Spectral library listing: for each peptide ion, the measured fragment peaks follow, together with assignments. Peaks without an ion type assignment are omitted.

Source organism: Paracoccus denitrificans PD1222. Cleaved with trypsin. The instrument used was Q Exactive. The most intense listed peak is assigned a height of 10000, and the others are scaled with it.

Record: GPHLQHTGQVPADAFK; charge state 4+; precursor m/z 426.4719
m/z=120.081; abundance=8257; ion=imm. F
m/z=127.087; abundance=1500; ion=a2
m/z=129.103; abundance=6152; ion=y1-H2O
m/z=130.087; abundance=4287; ion=y1-NH3
m/z=147.113; abundance=8018; ion=y1
m/z=258.109; abundance=2006; ion=internal-ADA
m/z=274.130; abundance=1521; ion=b3-H2O
m/z=284.124; abundance=4792; ion=internal-PAD
m/z=292.140; abundance=1948; ion=b3
m/z=294.182; abundance=3418; ion=y2
m/z=324.671; abundance=4590; ion=y6++
m/z=355.161; abundance=3330; ion=internal-PADA
m/z=365.219; abundance=2932; ion=y3
m/z=386.201; abundance=1185; ion=b7++
m/z=405.222; abundance=1091; ion=b4
m/z=405.704; abundance=1836; ion=b8-H2O++
m/z=414.712; abundance=2200; ion=b8++
m/z=469.734; abundance=1566; ion=b9-H2O++
m/z=470.231; abundance=2407; ion=b9-NH3++
m/z=478.739; abundance=10000; ion=b9++
m/z=502.231; abundance=964; ion=internal-PADAF
m/z=528.274; abundance=2322; ion=b10++
m/z=551.284; abundance=5146; ion=y5
m/z=648.336; abundance=6729; ion=y6
m/z=670.348; abundance=1122; ion=b6
m/z=828.410; abundance=1084; ion=b8
Estimated confidence: 0.99

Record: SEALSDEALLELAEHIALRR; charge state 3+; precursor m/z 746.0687
m/z=157.134; abundance=1203; ion=internal-AL-CO
m/z=173.129; abundance=431; ion=internal-LS-CO
m/z=175.119; abundance=1503; ion=y1
m/z=185.129; abundance=532; ion=internal-AL
m/z=189.087; abundance=4792; ion=a2
m/z=199.072; abundance=134; ion=b2-H2O
m/z=199.181; abundance=124; ion=internal-LL-CO
m/z=201.087; abundance=164; ion=internal-EA
m/z=201.124; abundance=767; ion=internal-LS
m/z=217.082; abundance=10000; ion=b2
m/z=227.176; abundance=432; ion=internal-LL
m/z=270.108; abundance=526; ion=b3-H2O
m/z=288.119; abundance=7490; ion=b3
m/z=316.113; abundance=123; ion=internal-DEA
m/z=373.206; abundance=240; ion=a4
m/z=401.204; abundance=377; ion=b4
m/z=403.146; abundance=212; ion=internal-SDEA
m/z=488.234; abundance=226; ion=b5
m/z=539.830; abundance=213; ion=y9++
m/z=604.348; abundance=196; ion=y10++
m/z=660.889; abundance=719; ion=y11++
m/z=717.433; abundance=549; ion=y12++
m/z=752.953; abundance=1246; ion=y13++
m/z=753.454; abundance=1324; ion=y13++ M+1
m/z=765.487; abundance=716; ion=y6
m/z=808.965; abundance=447; ion=y14-NH3++
m/z=817.473; abundance=1793; ion=y14++
m/z=866.478; abundance=149; ion=y15-NH3++
m/z=874.988; abundance=1875; ion=y15++
m/z=909.493; abundance=238; ion=y16-H2O++
m/z=909.998; abundance=577; ion=y16-NH3++
m/z=918.504; abundance=7437; ion=y16++
m/z=975.046; abundance=3057; ion=y17++
m/z=1001.555; abundance=190; ion=y18-H2O++
m/z=1010.563; abundance=4797; ion=y18++
Estimated confidence: 0.99